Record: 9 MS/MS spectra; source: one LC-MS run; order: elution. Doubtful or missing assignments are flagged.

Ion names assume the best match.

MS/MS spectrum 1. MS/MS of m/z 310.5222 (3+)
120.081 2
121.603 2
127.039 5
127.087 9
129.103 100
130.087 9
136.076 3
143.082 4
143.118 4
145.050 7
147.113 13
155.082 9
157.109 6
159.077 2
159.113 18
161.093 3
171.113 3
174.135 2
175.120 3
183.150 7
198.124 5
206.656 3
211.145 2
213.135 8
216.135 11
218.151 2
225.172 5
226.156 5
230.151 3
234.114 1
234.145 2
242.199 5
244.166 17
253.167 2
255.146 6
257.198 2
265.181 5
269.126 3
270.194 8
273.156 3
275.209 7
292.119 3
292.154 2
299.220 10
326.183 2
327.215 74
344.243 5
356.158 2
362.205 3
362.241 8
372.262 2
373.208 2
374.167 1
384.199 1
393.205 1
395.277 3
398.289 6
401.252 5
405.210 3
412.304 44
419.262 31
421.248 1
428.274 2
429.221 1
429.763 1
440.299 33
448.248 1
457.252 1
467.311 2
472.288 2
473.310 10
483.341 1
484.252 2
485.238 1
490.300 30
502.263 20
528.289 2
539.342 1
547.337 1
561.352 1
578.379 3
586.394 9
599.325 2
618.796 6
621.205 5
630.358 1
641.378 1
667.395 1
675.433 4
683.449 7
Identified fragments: y1-H2O 129.103 | y1-NH3 130.087 | a2 143.118 | y1 147.113 | b2 171.113 | y2 218.151 | a3 299.220 | b3 327.215 | y8-NH3++ 421.248 | y8++ 429.763 | b6 599.325
Best match: AVRTGNLAK (85%)
Modified residues: none; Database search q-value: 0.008; Residues the ladder does not order: T4-N6
Likely also present: RIGIAGSKK/3 at m/z 310.53, with b2 270.194 | y2 275.209 | y3 362.241 | y4 419.262 | b4 440.299 | y5 490.300

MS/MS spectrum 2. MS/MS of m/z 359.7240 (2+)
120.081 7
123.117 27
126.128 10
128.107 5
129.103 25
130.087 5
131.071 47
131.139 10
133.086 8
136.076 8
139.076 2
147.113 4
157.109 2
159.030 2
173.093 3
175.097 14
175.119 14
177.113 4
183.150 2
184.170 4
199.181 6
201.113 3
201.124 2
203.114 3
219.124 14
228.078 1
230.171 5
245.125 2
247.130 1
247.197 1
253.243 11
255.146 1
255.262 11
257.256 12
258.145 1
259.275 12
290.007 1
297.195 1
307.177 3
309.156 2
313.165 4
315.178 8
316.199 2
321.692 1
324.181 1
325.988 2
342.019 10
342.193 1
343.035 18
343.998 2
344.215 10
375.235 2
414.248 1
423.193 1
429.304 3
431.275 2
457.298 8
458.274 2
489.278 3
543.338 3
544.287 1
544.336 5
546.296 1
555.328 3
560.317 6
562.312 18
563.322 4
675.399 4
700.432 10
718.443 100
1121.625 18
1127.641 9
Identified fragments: none
Best match: no peptide assigned

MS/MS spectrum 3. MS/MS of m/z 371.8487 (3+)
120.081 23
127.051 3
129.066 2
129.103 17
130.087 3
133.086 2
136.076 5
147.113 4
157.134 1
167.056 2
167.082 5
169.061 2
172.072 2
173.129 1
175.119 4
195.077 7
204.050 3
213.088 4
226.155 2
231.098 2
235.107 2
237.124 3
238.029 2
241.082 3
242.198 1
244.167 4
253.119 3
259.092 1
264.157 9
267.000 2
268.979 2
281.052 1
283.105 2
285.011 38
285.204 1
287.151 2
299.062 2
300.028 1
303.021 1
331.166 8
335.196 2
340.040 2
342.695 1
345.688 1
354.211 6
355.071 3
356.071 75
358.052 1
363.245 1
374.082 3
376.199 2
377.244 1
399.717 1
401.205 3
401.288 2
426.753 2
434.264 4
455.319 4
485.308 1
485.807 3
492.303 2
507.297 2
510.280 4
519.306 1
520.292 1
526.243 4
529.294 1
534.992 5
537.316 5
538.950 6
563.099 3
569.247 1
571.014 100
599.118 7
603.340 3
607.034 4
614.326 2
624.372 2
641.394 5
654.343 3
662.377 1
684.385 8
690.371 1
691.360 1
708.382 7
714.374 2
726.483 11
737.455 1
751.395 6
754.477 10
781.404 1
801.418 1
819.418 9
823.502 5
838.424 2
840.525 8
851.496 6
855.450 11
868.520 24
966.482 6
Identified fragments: Imm-F 120.081 | a2 231.098 | y2-H2O 235.107 | b2-H2O 241.082 | y2 253.119 | b2 259.092 | y5++ 342.695 | y6++ 399.717 | y4-H2O 519.306 | y4-NH3 520.292 | y4 537.316 | y5 684.385 | y6-NH3 781.404 | y7-NH3 838.424 | y7 855.450 | y8-H2O 966.482
Best match: EEGNFRKSF (90%)
Modified residues: none; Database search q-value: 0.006; Residues the ladder does not order: R6-K7, S8-F9

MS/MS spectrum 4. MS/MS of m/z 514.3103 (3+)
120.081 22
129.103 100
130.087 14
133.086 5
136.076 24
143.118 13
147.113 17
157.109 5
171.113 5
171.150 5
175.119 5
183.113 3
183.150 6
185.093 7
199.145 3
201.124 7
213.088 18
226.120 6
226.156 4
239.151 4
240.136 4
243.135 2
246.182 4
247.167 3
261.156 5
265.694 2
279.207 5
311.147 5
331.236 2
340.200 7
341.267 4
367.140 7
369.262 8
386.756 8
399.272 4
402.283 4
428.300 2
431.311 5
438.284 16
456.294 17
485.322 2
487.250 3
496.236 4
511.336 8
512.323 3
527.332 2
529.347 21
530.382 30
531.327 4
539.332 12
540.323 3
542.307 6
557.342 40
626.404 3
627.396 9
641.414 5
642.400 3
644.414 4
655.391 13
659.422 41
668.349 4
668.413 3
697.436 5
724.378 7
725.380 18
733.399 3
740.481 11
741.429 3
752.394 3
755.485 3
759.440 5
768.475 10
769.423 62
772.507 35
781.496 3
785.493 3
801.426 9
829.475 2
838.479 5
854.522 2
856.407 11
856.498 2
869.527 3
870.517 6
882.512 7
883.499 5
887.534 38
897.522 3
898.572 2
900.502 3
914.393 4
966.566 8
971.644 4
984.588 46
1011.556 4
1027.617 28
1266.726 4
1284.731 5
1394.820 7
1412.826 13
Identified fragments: y1-H2O 129.103 | y1-NH3 130.087 | y1 147.113 | internal LS-H2O 183.113 | internal PD-CO 185.093 | internal LS 201.124 | internal PD 213.088 | b2-NH3 239.151 | internal LE 243.135 | y4++ 265.694 | a3 341.267 | b3 369.262 | y6++ 386.756 | a4 428.300 | y3 431.311 | b4-H2O 438.284 | b4 456.294 | a5 529.347 | y4 530.382 | b5-H2O 539.332 | b5 557.342 | y5-H2O 641.414 | y5-NH3 642.400 | y5 659.422 | a7 741.429 | b7-NH3 752.394 | y6-NH3 755.485 | b7 769.423 | y6 772.507 | y7-H2O 869.527 | b8 882.512 | y7 887.534 | y8 984.588 | b9 1011.556 | b11 1266.726 | b12 1394.820
Best match: RVLSTPDLEVRKK (99%)
Modified residues: none; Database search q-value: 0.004; Residues the ladder does not order: R1-L3

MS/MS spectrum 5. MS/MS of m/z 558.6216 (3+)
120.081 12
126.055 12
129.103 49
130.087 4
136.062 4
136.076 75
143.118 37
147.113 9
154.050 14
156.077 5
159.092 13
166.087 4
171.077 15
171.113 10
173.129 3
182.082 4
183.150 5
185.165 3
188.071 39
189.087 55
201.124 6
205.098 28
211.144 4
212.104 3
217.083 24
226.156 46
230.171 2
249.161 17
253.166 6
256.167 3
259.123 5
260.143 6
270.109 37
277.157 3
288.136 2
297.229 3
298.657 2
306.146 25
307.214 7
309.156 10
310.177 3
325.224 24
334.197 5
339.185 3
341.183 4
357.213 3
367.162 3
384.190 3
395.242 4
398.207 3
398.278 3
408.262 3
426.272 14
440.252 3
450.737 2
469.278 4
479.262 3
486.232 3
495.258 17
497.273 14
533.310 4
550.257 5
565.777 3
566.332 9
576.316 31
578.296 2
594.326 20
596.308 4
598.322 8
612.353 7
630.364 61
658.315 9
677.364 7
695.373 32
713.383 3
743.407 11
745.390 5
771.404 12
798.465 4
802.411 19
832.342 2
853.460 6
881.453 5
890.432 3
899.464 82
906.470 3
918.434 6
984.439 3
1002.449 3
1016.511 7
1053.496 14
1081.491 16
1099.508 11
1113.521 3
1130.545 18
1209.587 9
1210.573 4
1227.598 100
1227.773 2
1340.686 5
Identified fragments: Imm-F 120.081 | y1-H2O 129.103 | y1-NH3 130.087 | Imm-Y 136.076 | a2 143.118 | y1 147.113 | b2 171.113 | y2 310.177 | y9++ 565.777 | y6 798.465 | y9-NH3 1113.521 | y9 1130.545 | y10-H2O 1209.587 | y10-NH3 1210.573 | y10 1227.598 | y11 1340.686
Best match: AVYLPNCDRKGFYK (98%)
Modified residues: none; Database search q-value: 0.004; Residues the ladder does not order: A1-V2, N6-D8, R9-F12

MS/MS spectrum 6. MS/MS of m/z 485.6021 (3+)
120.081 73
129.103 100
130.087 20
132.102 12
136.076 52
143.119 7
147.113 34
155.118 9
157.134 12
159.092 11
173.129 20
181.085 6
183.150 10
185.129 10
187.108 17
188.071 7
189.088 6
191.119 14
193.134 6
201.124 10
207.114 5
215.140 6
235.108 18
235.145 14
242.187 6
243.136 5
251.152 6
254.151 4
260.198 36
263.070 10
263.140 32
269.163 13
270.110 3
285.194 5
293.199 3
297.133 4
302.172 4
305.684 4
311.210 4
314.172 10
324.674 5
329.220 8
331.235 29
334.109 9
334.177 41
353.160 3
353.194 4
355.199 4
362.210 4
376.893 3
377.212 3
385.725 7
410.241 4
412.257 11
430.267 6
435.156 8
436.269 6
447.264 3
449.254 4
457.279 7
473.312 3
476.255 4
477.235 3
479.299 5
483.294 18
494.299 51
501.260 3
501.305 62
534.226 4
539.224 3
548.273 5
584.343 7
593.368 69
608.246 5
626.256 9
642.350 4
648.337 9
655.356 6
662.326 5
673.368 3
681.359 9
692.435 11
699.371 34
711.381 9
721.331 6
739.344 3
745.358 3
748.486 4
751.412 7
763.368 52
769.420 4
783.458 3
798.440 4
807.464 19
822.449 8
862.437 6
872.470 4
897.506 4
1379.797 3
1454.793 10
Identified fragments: none
Best match: unidentified

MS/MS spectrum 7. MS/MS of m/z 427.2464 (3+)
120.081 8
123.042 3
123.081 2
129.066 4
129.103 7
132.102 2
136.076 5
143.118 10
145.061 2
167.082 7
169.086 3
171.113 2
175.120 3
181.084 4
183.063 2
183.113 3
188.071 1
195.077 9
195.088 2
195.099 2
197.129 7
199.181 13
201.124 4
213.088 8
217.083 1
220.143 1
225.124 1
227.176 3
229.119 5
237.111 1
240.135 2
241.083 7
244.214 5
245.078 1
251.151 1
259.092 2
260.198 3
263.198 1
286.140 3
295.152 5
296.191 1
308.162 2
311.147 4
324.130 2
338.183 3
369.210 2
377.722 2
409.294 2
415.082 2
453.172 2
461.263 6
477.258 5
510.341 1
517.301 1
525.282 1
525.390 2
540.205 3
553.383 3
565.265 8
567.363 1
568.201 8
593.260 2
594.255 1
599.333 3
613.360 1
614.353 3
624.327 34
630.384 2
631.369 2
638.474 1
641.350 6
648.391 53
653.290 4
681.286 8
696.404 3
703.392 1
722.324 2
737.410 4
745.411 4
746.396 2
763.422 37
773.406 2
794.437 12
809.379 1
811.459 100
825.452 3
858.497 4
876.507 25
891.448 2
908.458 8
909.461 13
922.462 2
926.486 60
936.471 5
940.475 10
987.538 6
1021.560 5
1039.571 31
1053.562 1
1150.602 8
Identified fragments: y1 132.102 | a2 199.181 | b2 227.176 | y2 260.198 | y4 510.341 | y5 567.363 | y6 696.404 | y7 825.452 | y8-H2O 922.462 | y8 940.475 | y9 1053.562
Best match: ILLDEEGHIKL (70%) / ILLDEEGHIKI (20%)
Leucine and isoleucine cannot be told apart here.

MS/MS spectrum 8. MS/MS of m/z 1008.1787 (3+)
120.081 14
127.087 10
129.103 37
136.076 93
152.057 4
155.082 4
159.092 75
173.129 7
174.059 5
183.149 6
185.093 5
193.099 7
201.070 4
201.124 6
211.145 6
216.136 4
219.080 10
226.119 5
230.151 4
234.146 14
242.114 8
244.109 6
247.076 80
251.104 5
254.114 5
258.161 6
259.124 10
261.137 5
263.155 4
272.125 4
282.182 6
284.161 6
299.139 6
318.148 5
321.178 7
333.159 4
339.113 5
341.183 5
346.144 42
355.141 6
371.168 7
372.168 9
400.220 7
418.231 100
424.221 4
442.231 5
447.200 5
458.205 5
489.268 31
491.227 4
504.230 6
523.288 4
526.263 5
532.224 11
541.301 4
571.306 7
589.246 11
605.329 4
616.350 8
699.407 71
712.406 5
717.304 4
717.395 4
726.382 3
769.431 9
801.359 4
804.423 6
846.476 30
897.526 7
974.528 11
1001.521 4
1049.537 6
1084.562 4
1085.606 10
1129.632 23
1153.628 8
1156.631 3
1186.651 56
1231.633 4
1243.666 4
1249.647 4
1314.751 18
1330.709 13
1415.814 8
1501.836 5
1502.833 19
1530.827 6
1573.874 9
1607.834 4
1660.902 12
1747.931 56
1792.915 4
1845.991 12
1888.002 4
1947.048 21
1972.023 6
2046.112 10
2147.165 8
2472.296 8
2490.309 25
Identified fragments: none
Best match: unknown

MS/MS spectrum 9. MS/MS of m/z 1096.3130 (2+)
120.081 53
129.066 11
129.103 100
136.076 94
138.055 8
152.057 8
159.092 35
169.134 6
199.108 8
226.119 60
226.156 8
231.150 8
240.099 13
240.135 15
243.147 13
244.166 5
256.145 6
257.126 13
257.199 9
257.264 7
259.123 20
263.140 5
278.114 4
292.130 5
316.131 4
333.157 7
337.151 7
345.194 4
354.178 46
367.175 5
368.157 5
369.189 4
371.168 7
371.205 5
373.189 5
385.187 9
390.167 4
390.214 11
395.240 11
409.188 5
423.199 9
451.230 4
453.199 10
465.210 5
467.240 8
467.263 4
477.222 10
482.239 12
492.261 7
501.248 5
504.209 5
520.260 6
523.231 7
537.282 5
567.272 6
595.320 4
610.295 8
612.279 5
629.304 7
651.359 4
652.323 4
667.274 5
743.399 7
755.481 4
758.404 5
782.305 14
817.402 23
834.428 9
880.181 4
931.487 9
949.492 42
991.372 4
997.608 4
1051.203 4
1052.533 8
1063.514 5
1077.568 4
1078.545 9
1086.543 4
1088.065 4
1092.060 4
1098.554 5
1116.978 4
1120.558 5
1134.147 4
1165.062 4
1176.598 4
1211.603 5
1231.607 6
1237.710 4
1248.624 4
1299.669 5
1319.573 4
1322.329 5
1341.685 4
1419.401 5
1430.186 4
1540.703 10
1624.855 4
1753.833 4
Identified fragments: none
Best match: unassigned

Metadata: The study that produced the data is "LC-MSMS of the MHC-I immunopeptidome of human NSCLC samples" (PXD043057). Organism of origin: Homo sapiens. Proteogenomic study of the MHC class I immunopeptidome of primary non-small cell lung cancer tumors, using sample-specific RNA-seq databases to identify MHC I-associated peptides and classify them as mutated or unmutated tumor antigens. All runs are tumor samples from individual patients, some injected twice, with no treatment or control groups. Sample conditions: material: lung tumor tissue; clinical group: non-small cell lung carcinoma; extract: MHC class I immunoprecipitation (W6/32), eluted peptides. No digest: the peptides were measured without adding a protease. Source instrument: orbitrap.